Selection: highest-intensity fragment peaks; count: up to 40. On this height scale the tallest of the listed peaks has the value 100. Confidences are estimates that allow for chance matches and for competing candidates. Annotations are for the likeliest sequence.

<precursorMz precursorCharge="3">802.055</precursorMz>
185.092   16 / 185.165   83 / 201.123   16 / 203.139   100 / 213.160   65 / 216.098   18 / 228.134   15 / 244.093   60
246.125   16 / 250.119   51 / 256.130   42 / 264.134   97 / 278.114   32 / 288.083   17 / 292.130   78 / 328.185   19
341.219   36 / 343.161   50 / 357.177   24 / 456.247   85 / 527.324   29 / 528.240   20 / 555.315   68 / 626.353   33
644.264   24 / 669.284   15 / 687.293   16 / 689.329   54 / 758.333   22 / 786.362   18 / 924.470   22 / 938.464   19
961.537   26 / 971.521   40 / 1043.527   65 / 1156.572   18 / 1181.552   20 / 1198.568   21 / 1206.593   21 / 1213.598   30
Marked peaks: a2 = 185.165; y2 = 203.139; b2 = 213.160; internal-AGD = 244.093; b3 = 341.219; internal-VQD = 343.161; b4 = 456.247; a5 = 527.324; b5 = 555.315; b6 = 626.353; b9-NH3 = 938.464; b11-NH3 = 1181.552; b11 = 1198.568; y13 = 1206.593
Ranking:
1) LVQDVANNTNEEAGDGTTTATVLA (0.90)
Molecular formula: C98H162N28O42
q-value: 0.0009
From protein: 60 kDa heat shock protein, mitochondrial (Hspd1, P63038)
Protein positions: 97-120
Organism: Mus musculus
Neutral mass: 2403.143 Da
Specificity: one end was not made by the enzyme
Stretches of unproven order: L1-V2, N7-E11, E12-V22, L23-A24

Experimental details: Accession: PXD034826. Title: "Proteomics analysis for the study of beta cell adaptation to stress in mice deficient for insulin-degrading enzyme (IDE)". The sample comes from Mus musculus. Recorded for this sample: strain: NOD; material: pancreatic islets. The peptides result from digestion with trypsin. Data acquired on timsTOF. The peak lists were processed by MaxQuant, which moves fragments of known charge to their 1+ m/z.